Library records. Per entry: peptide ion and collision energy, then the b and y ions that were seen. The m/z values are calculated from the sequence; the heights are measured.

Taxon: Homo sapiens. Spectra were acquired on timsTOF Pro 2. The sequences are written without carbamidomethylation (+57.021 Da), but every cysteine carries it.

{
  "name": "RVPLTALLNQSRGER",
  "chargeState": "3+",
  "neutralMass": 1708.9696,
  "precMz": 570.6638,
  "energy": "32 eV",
  "peak_list": [[572.315,1000,"y10^2"],[727.907,773,"y13^2"],[466.314,636,"b4"],[638.398,523,"b6"],[304.162,500,"y2"],[777.442,462,"y14^2"],[751.482,439,"b7"],[622.839,417,"y11^2"],[536.797,394,"y9^2"],[256.177,379,"b2"],[703.915,341,"b13^2"],[1106.668,333,"b10"],[768.436,318,"b14^2"],[597.354,212,"b11^2"],[978.609,189,"b9"],[567.361,174,"b5"],[361.183,151,"y3"],[846.418,83,"y7"],[675.404,76,"b12^2"],[679.381,76,"y12^2"]]
}

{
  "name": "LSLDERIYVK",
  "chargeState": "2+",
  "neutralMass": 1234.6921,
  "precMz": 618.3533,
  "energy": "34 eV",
  "peak_list": [[990.525,1000,"b8"],[1122.615,986,"y9"],[1089.594,863,"b9"],[409.245,753,"y3"],[246.181,726,"y2"],[1035.583,726,"y8"],[678.430,575,"y5"],[807.472,562,"y6"],[429.234,192,"b4"],[714.378,178,"b6"],[827.462,151,"b7"],[922.499,137,"y7"]]
}

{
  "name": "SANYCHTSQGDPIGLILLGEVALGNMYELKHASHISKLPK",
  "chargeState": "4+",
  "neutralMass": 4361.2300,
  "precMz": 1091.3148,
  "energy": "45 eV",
  "peak_list": [[857.896,1000,"b16^2"],[1221.459,937,"b11"],[1211.649,785,"y22^2"],[1033.564,570,"y18^2"],[1324.733,494,"y24^2"],[914.438,392,"b17^2"],[948.512,354,"y16^2"],[1245.743,329,"y11"],[611.233,316,"b11^2"],[977.022,304,"y17^2"],[1381.275,291,"y25^2"],[1069.083,152,"y19^2"],[970.980,127,"b18^2"],[1268.191,127,"y23^2"]]
}

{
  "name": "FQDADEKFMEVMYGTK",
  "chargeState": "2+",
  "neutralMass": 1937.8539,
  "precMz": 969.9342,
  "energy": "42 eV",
  "peak_list": [[391.161,1000,"b3"],[599.286,747,"y5"],[1105.506,662,"y9"],[1340.583,634,"b11"],[706.268,296,"b6"],[305.182,169,"y3"],[468.245,155,"y4"]]
}

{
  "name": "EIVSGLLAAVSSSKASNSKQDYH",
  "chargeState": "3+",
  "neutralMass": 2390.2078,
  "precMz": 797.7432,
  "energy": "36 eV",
  "peak_list": [[1025.514,1000,"y20^2"],[1075.048,968,"y21^2"],[243.134,699,"b2"],[769.366,667,"y14^2"],[1177.560,634,"y10"],[854.498,559,"b9"],[1037.045,548,"b21^2"],[1049.465,527,"y9"],[896.945,462,"y17^2"],[840.403,430,"y16^2"],[342.202,355,"b3"],[486.256,344,"b5"],[719.831,333,"y13^2"],[434.167,301,"y3"],[777.353,280,"y6"],[562.226,269,"y4"],[953.567,269,"b10"],[953.487,258,"y18^2"],[712.424,237,"b7"],[915.502,237,"b19^2"],[891.396,226,"y7"],[319.140,215,"y2"],[981.998,118,"y19^2"],[599.340,108,"b6"],[804.884,108,"y15^2"]]
}

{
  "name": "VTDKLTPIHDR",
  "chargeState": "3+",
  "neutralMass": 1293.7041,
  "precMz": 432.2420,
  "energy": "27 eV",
  "peak_list": [[637.342,1000,"y5"],[427.205,994,"y3"],[369.698,484,"y6^2"],[319.174,427,"y5^2"],[738.389,414,"y6"],[851.473,414,"y7"],[557.329,395,"b5"],[444.245,369,"b4"],[290.146,344,"y2"],[658.377,306,"b6"],[426.240,223,"y7^2"],[490.288,159,"y8^2"],[540.289,140,"y4"]]
}

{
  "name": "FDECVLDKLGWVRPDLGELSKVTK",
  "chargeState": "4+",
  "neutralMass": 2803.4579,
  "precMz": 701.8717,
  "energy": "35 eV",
  "peak_list": [[552.176,1000,"b4"],[675.440,965,"y6"],[1077.618,965,"y19^2"],[338.224,793,"y6^2"],[562.356,776,"y5"],[1122.062,776,"b19^2"],[248.160,672,"y2"],[842.973,569,"y15^2"],[899.515,466,"y16^2"],[1021.076,466,"y18^2"],[1165.578,466,"b20^2"],[263.103,448,"b2"],[651.244,414,"b5"],[963.562,414,"y17^2"],[593.838,396,"y11^2"],[764.328,207,"b6"],[814.462,172,"y14^2"],[974.588,172,"y9"],[1007.450,172,"b8"],[1177.556,172,"b10"]]
}

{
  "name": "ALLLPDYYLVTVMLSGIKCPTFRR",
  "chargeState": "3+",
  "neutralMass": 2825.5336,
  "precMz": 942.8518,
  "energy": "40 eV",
  "peak_list": [[1208.629,1000,"y20^2"],[298.213,639,"b3"],[418.713,614,"y6^2"],[1062.587,614,"b9"],[939.526,398,"y16^2"],[411.297,325,"b4"],[1102.590,301,"y18^2"],[1160.103,301,"y19^2"],[1265.172,145,"y21^2"],[882.984,133,"y15^2"],[1161.655,133,"b10"]]
}

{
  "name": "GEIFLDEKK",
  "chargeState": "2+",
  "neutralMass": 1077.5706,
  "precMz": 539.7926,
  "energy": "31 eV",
  "peak_list": [[632.361,1000,"y5"],[519.277,402,"y4"],[892.514,383,"y7"],[275.208,365,"y2"],[404.250,318,"y3"],[779.430,280,"y6"],[447.224,215,"b4"],[300.155,103,"b3"],[932.472,103,"b8"]]
}

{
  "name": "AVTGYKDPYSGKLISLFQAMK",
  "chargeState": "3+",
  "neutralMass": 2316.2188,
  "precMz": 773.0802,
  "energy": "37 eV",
  "peak_list": [[937.518,1000,"y8"],[1023.540,914,"y18^2"],[634.320,900,"b12^2"],[920.996,886,"b17^2"],[847.462,843,"b16^2"],[824.433,786,"y7"],[747.404,743,"b14^2"],[690.862,700,"b13^2"],[477.249,686,"y4"],[913.498,671,"y16^2"],[832.420,657,"b8"],[469.262,586,"y8^2"],[735.367,586,"b7"],[985.025,571,"b18^2"],[661.879,529,"y12^2"],[618.363,514,"y11^2"],[589.852,428,"y10^2"],[1485.813,414,"y13"],[1074.064,357,"y19^2"],[492.245,343,"b5"],[624.317,343,"y5"],[349.190,329,"y3"],[791.937,329,"y14^2"],[995.483,329,"b9"],[1050.602,300,"y9"],[620.340,171,"b6"],[790.920,171,"b15^2"],[278.153,157,"y2"],[1123.598,157,"y20^2"],[1139.537,157,"b11"],[737.401,143,"y6"],[1235.718,143,"y11"],[1380.716,143,"b13"]]
}

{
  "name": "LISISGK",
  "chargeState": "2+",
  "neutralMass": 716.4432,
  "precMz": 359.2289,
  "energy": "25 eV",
  "peak_list": [[291.166,1000,"y3"],[604.366,780,"y6"],[491.282,661,"y5"],[404.250,316,"y4"],[204.134,311,"y2"],[227.175,254,"b2"]]
}

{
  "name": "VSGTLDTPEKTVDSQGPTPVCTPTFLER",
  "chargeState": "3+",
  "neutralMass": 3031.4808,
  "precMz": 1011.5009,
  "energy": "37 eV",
  "peak_list": [[512.250,1000,"y8^2"],[610.311,886,"y10^2"],[1180.084,562,"y21^2"],[955.971,543,"b19^2"],[1365.171,514,"b26^2"],[737.872,495,"y13^2"],[779.883,495,"b15^2"],[1228.642,495,"b12"],[672.338,476,"b13^2"],[771.388,476,"b8"],[762.414,467,"y6"],[808.394,448,"b16^2"],[1558.760,419,"b15"],[801.901,390,"y14^2"],[1615.781,390,"b16"],[863.462,381,"y7"],[573.288,371,"b6"],[907.444,371,"b18^2"],[1429.692,352,"b27^2"],[1067.036,276,"y19^2"],[1005.505,248,"b20^2"],[1417.714,238,"y12"],[1474.736,238,"y13"],[1136.044,229,"b22^2"],[1219.614,229,"y10"],[1230.607,229,"y22^2"],[902.930,219,"y16^2"],[1235.094,219,"b24^2"],[1023.493,200,"y8"],[458.261,190,"b5"],[665.362,114,"y5"],[1343.669,105,"b13"],[709.361,95,"y12^2"],[900.431,95,"b9"],[1028.526,95,"b10"],[1288.121,95,"y23^2"]]
}

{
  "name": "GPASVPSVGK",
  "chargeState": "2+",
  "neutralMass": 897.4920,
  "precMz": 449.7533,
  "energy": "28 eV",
  "peak_list": [[487.287,1000,"y5"],[744.425,752,"y8"],[673.388,602,"y7"],[303.203,465,"y3"],[586.356,186,"y6"],[412.219,124,"b5"],[390.235,49,"y4"]]
}

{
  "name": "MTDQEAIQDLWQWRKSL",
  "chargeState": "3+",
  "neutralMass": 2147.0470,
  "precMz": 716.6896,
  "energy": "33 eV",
  "peak_list": [[736.904,1000,"y11^2"],[502.277,789,"y7^2"],[772.423,774,"y12^2"],[836.944,774,"y13^2"],[1009.010,774,"y16^2"],[347.229,662,"y3"],[1003.547,634,"y7"],[958.487,535,"y15^2"],[689.409,352,"y5"],[1231.658,169,"y9"],[605.224,155,"b5"],[817.468,155,"y6"],[1116.631,155,"y8"],[503.330,141,"y4"]]
}